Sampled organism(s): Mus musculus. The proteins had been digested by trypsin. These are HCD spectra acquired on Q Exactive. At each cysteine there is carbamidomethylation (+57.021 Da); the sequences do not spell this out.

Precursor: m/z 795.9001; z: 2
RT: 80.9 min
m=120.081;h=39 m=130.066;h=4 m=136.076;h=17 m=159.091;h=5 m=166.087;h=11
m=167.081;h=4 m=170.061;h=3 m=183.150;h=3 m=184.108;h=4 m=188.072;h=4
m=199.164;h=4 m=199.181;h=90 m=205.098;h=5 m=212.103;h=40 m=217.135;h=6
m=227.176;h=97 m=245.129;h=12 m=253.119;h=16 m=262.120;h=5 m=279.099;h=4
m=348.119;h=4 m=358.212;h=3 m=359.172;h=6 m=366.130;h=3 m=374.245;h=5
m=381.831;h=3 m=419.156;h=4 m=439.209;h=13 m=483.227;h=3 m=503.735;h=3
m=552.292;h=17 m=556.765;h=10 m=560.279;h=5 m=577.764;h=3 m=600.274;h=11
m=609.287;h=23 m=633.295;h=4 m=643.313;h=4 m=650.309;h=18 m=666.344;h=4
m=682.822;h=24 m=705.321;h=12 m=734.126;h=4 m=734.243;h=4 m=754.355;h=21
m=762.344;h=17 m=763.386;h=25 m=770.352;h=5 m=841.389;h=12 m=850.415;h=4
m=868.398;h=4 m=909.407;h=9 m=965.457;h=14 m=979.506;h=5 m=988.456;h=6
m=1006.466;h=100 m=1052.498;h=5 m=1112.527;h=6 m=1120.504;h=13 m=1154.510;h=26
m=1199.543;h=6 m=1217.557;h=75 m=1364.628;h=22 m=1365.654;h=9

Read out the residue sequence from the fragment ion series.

With m/z 795.9001 and charge 2+, the precursor has a neutral mass of 1589.786 Da.

y ladder, starting at 19.018 for water plus a proton, read from the C-terminus:
y1 166.087: +147.069 = F
y2 253.119: +87.032 = S
y ion 705.321: +452.202 = an open gap
y ion 762.344: +57.023 = G
y ion 909.407: +147.063 = F
y ion 1006.466: +97.059 = P
y ion 1120.504: +114.038 = N
y ion 1217.557: +97.053 = P
y ion 1364.628: +147.071 = F
Subtract the last y ion from the whole peptide (MH+): 226.16 = a gap consistent with L/I + L/I

b series, reading in from the N-terminus, initial value a proton (1.007):
b2 227.176: +226.169 = a gap consistent with L/I + L/I
b3 374.245: +147.069 = F

Reading, N- to C-terminus: {226.169}FPNPFG{452.202}SF (unresolved stretches are given as masses).

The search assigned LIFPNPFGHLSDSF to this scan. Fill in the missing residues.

226.169: LI, 226.168 by calculation
452.202: HLSD, 452.202 by calculation
Calculated mass 1589.788 Da; observed 1589.786 Da.

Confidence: almost certain
Fragment ions:
120.08,immonium F
166.09,y1
184.11,internal PN-CO
199.18,a2
205.10,internal FG
212.10,internal PN
217.14,internal FP-CO
227.18,b2
245.13,internal FP
253.12,y2
358.21,internal IFP
359.17,internal FPN
374.25,b3
439.21,internal PFGH
503.74,y9++
552.29,internal PFGHL
600.27,y11-H2O++
609.29,y11++
650.31,internal PNPFGH
682.82,y12++
705.32,y6
762.34,y7
909.41,y8
988.46,y9-H2O
1006.47,y9
1120.50,y10
1199.54,y11-H2O
1217.56,y11
1364.63,y12